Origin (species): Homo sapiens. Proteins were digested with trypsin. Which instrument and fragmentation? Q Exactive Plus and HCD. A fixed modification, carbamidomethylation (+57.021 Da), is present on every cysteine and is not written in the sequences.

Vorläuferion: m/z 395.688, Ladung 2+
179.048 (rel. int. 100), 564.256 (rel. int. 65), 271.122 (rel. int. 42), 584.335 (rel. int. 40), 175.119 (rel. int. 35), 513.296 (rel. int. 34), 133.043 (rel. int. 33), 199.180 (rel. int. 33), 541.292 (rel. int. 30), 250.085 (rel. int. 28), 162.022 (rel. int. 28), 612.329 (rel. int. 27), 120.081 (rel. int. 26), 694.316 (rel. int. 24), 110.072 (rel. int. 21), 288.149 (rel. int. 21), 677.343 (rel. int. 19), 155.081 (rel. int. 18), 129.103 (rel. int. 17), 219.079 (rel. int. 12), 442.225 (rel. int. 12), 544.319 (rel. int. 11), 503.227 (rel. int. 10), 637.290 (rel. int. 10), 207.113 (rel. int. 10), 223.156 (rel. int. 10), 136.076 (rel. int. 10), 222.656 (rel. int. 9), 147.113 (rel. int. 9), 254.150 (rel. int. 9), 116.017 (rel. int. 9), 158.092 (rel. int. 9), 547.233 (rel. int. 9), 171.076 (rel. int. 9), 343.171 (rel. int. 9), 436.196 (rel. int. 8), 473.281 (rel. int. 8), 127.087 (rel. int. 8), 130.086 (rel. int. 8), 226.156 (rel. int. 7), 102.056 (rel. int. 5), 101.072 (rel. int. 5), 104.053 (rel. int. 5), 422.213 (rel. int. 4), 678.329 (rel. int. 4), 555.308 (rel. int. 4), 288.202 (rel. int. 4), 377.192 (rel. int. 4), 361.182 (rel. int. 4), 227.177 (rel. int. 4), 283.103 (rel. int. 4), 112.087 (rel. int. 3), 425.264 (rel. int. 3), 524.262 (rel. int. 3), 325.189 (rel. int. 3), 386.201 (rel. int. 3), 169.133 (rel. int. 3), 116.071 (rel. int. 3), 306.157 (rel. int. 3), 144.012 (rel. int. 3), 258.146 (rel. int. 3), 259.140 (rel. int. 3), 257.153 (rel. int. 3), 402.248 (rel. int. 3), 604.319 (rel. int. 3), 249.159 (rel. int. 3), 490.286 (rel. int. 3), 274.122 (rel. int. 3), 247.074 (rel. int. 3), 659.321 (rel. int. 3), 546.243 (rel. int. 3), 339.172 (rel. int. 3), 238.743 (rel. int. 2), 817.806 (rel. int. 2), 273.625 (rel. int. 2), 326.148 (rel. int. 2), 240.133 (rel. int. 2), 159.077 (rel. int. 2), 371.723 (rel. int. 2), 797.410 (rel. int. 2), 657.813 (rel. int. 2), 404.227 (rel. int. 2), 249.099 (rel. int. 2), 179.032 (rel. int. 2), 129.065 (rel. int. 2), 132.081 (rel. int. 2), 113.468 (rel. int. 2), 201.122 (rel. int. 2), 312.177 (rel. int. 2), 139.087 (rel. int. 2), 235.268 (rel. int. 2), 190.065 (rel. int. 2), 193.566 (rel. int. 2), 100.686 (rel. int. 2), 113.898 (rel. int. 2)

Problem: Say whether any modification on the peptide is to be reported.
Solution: None to report.

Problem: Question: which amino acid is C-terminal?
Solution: Cysteine, symbol C.

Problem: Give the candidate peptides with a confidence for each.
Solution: MRPGVAC
Match confidence: fairly confident, 95%

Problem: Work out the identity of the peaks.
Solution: {"y1": 179.048, "y2": 250.085, "y5": 503.227, "y6": 659.321, "b2": 288.149, "b4": 442.225, "b5": 541.292, "b6": 612.329, "b2-NH3": 271.122, "b5-NH3": 524.262, "a5": 513.296, "a6": 584.335, "int(PGV)": 254.150, "int(PGVA)": 325.189, "imm(M)": 104.053, "imm(R-NH3)": 112.087, "imm(C(cam))": 133.043}

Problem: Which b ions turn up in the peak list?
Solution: b2, b4, b5 and b6.

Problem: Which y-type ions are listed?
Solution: y1, y2, y5 and y6.

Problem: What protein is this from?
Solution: Large ribosomal subunit protein uL6 (RPL9, P32969), residues 128 to 134.